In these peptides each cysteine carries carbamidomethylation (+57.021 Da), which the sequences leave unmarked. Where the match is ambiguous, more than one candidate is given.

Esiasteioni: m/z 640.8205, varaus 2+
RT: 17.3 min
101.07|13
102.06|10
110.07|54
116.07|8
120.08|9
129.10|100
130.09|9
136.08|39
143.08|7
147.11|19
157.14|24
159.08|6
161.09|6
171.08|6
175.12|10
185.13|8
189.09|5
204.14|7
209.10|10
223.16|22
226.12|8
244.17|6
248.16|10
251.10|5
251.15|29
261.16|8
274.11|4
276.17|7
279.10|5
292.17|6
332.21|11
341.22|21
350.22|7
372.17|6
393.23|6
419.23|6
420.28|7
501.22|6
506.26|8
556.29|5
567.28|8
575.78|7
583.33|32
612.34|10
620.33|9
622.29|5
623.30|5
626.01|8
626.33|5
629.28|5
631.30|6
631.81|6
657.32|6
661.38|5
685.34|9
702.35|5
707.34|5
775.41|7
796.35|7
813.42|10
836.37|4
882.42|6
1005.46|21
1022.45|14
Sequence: FKDDYPSSPPK 99%
PTMs: none
Calculated monoisotopic mass: 1279.6085 Da
Error: +14.0 ppm
Matched intensity: 35%
Cleavages seen: 7 of 10
Species: Homo sapiens
Observed mass: 1279.626 Da
Termini: one end was not made by the enzyme
Peak assignments:
120.08	imm. F
129.10	y1-18
130.09	y1-17
136.08	imm. Y
147.11	y1
244.17	y2
276.17	b2
341.22	y3
567.28	y10^2
612.34	y6
631.81	parent-18^2
775.41	y7
1005.46	y9

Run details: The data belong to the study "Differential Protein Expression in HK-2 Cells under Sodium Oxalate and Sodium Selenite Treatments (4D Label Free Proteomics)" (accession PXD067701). Sample organism: Homo sapiens. Human proximal tubular HK-2 cells were exposed to sodium oxalate (with sodium selenite also studied) to investigate oxalate-induced injury and ferroptosis by label-free proteomics. These runs hold untreated HK-2 cells and sodium oxalate-treated cells, three replicates each. Experimental condition: strain: HK-2; material: cells; treatment: sodium oxalate. Cleaved with trypsin. Precursors were fragmented using HCD; instrument: Q Exactive.